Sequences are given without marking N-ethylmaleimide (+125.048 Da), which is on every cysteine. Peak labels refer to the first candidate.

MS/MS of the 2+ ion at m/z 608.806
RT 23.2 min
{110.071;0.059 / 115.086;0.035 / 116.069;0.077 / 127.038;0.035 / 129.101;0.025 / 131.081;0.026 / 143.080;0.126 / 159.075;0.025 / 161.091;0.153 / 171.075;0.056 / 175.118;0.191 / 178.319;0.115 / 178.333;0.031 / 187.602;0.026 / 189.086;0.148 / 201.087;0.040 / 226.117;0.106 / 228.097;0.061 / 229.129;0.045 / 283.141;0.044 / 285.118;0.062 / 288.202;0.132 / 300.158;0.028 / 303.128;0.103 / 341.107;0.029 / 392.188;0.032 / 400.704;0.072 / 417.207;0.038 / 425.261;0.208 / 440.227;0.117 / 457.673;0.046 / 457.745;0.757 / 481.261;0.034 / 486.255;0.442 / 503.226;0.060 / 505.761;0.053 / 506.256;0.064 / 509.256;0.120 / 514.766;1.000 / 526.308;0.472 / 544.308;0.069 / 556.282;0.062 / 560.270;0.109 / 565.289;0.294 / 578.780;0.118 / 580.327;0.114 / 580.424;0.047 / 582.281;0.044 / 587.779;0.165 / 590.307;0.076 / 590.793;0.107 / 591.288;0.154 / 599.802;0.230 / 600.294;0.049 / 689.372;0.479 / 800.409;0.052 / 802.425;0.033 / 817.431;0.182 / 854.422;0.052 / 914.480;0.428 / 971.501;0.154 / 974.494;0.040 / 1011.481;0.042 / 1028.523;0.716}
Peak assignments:
175.118  y1 +R
288.202  y2 +L
425.261  y3 +H
526.308  y4 +T
689.372  y5 +Y
817.431  y6 +Q
914.480  y7 +P
457.745  y7^2
971.501  y8 +G
486.255  y8^2
1028.523  y9 +G
514.766  y9^2
565.289  y10^2 +T
189.086  b2 +ST
303.128  b4 +GG
800.409  y6-NH3
400.704  y6-NH3^2
505.761  y9-H2O^2
506.256  y9-NH3^2
556.282  y10-H2O^2
171.075  b2-H2O
228.097  b3-H2O
285.118  b4-H2O
161.091  a2
599.802  p-H2O^2
600.294  p-NH3^2
131.081  internal TG-CO
159.075  internal TG
226.117  internal PQ
283.141  internal GPQ
110.071  immonium H
Proposed peptides:
#1 STGGPQYTHLR, 99%
Modified residues: none
Chemical formula: C52H81N17O17
Calculated monoisotopic mass: 1215.5996 Da
Share of listed intensity explained: 76%
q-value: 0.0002
Observed mass: 1215.597 Da
Cleavage: one end was not made by the enzyme
Stretches of unproven order: none

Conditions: Organisms in this study: Yarrowia lipolytica and Rhodotorula toruloides. Digest: trypsin. Peptide fragmentation: HCD.